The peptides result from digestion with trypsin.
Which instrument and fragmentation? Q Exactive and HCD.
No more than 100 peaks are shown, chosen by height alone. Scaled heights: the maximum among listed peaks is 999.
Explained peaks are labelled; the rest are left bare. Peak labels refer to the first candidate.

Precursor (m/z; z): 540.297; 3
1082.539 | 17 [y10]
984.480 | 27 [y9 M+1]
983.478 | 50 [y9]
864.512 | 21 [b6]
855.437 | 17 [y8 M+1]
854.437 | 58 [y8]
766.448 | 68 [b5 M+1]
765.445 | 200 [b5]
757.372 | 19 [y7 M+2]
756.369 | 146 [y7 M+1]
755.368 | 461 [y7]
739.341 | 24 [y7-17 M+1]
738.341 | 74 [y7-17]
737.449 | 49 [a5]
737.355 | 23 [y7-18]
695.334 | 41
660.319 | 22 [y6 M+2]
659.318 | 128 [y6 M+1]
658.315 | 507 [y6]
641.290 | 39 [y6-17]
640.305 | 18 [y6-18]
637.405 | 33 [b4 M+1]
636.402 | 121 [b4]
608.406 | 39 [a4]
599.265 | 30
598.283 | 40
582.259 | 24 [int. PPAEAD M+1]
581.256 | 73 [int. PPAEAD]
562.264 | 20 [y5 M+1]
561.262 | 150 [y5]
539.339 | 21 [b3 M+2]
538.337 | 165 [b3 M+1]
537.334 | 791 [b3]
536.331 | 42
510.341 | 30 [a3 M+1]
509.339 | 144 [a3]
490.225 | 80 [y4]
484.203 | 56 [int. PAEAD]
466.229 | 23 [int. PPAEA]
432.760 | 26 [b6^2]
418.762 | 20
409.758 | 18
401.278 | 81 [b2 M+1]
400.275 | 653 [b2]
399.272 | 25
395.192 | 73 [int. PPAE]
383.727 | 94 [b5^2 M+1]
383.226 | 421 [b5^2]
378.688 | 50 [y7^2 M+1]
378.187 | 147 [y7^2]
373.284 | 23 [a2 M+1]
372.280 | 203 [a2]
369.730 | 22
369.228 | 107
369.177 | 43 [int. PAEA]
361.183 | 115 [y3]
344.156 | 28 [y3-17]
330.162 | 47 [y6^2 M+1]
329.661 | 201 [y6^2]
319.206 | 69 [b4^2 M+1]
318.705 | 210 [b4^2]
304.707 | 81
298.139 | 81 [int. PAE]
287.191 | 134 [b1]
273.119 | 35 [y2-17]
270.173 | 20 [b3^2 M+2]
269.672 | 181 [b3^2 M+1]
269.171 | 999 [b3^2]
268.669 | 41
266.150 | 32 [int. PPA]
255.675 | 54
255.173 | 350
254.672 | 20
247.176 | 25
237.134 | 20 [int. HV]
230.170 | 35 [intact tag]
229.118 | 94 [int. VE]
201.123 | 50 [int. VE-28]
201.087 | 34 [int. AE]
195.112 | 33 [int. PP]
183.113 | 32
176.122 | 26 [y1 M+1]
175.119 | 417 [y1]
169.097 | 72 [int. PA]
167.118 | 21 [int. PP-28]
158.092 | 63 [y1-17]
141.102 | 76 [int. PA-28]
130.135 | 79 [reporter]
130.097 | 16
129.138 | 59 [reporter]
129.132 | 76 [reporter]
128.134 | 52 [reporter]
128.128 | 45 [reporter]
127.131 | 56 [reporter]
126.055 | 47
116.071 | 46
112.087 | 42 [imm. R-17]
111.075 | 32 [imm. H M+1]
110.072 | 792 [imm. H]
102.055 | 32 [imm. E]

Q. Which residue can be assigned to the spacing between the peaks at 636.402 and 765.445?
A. The spacing comes out at 129.043. That corresponds to glutamate (E), residue mass 129.043.

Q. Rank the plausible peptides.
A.
1. [+229.1629]-GIHVEVPPAEADR | high, 99%

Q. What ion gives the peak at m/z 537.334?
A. The peak at m/z 537.334 is assigned to b3, which represents the first 3 residues (GIH), charge 1+.

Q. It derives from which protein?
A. Electron transfer flavoprotein subunit beta (ETFB, G1TH33), residues 75 to 87.

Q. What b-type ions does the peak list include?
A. b1, b2, b3, b4, b5 and b6.

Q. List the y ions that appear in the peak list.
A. y1, y3, y4, y5, y6, y7, y8, y9 and y10.